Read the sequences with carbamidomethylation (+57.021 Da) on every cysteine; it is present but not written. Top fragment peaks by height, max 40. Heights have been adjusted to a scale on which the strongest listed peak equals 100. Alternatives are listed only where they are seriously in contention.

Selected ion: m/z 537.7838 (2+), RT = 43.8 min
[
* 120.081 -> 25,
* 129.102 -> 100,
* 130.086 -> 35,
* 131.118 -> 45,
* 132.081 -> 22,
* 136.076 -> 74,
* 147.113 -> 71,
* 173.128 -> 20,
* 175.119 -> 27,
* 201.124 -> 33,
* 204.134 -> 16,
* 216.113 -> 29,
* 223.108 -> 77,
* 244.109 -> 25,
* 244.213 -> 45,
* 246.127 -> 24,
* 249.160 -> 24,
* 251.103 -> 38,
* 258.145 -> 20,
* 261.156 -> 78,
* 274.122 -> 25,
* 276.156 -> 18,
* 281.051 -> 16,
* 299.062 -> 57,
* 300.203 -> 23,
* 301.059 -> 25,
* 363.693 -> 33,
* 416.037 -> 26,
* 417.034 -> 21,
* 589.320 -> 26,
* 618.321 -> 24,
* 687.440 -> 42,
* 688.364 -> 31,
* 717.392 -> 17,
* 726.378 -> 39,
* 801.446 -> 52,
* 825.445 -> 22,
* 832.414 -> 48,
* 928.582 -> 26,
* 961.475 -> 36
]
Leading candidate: ICLEQNGLK, confident, 99%
Chemical formula: C45H79N13O15S | Share of listed intensity explained: 26% | Protein: Leucine-rich repeat containing protein (EHI_177990, C4M553) | Organism: Entamoeba histolytica | Residues the ladder does not order: E4-L8
Fragment matches: 129.102 y1-H2O | 147.113 y1 | 801.446 y7 | 961.475 y8 | 130.086 y1-NH3 | 688.364 y6 | 274.122 b2 | 246.127 a2

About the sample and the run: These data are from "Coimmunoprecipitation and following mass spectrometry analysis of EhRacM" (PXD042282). Derived from Entamoeba histolytica HM-1:IMSS. Conditions of this sample: strain: HM-1:IMSS; material: trophozoites; genotype: empty vector (pEhEx-HA mock); treatment: DSP crosslinking; medium: BIS medium; extract: anti-HA co-immunoprecipitation eluate. Proteins were digested with trypsin. Acquisition was done on Orbitrap Fusion Lumos.